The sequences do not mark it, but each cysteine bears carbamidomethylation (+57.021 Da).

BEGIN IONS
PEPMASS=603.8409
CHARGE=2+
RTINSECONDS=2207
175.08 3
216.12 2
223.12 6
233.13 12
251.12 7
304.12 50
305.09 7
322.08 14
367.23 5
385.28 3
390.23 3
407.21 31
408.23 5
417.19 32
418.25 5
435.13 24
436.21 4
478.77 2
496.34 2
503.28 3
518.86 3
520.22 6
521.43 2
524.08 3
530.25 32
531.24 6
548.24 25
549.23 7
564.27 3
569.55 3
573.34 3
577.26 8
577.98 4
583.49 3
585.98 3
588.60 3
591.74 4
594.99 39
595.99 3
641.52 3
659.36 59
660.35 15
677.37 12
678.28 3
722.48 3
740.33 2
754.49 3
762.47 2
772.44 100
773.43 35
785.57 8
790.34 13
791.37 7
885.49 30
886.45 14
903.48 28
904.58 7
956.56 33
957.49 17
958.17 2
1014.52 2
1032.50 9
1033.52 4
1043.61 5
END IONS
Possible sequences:
1. YSAILELLER | 90%
2. YSALLELLER | 10%
Mass alone cannot separate the I and L versions.
Mods: none; Chemical formula: C55H91N13O17; Monoisotopic mass: 1205.6656 Da; Precursor mass error: +1.4 ppm
Peak labels, taking the likeliest candidate:
175.08: y1 +R
304.12: y2 +E
417.19: y3 +L
530.25: y4 +L
659.36: y5 +E
772.44: y6 +L
885.49: y7 +I
956.56: y8 +A
478.77: y8++
1043.61: y9 +S
251.12: b2 +YS
322.08: b3 +A
435.13: b4 +I
548.24: b5 +L
677.37: b6 +E
790.34: b7 +L
903.48: b8 +L
1032.50: b9 +E
754.49: y6-H2O
233.13: b2-H2O
1014.52: b9-H2O
223.12: a2
407.21: a4
594.99: parent-H2O++
418.25: y3 isotope
436.21: b4 isotope
531.24: y4 isotope
549.23: b5 isotope
660.35: y5 isotope
678.28: b6 isotope
773.43: y6 isotope
791.37: b7 isotope
886.45: y7 isotope
904.58: b8 isotope
957.49: y8 isotope
1033.52: b9 isotope

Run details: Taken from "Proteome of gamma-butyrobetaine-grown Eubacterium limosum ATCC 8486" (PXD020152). The sample under study is from Eubacterium limosum. Sample details: strain: ATCC 8486; genome: CP019962.1; material: cells; treatment: gamma-butyrobetaine as growth substrate; dose: 50 mM; medium: defined anaerobic low salt medium. Digestion protease: trypsin. Spectrometer: Orbitrap Fusion. MS2 resolution: low (0.5 m/z tolerance).